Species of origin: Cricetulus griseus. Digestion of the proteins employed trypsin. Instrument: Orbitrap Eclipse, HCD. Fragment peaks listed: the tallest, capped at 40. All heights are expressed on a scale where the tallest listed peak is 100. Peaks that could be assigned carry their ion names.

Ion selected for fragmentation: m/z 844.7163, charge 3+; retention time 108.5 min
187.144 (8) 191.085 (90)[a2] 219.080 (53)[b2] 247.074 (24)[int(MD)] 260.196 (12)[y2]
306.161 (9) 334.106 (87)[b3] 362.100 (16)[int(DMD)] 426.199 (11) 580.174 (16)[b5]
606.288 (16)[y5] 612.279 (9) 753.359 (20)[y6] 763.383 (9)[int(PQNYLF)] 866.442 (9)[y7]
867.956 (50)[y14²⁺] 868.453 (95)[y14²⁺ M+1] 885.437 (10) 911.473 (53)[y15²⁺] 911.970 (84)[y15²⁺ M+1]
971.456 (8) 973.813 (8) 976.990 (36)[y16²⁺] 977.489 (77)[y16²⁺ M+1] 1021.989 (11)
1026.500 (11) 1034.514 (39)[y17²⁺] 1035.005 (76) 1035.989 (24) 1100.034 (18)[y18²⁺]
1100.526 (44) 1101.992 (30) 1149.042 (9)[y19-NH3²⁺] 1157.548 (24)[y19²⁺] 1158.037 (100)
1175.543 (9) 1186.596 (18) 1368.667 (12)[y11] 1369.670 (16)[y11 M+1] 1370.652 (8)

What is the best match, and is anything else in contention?
  SMDMDMSPLRPQNYLFGC(+57.02)ELK, secure

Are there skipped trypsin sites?
None were missed.

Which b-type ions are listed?
b2, b3 and b5.

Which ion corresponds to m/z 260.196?
m/z 260.196 is y2: the last 2 residues (LK), charge 1+.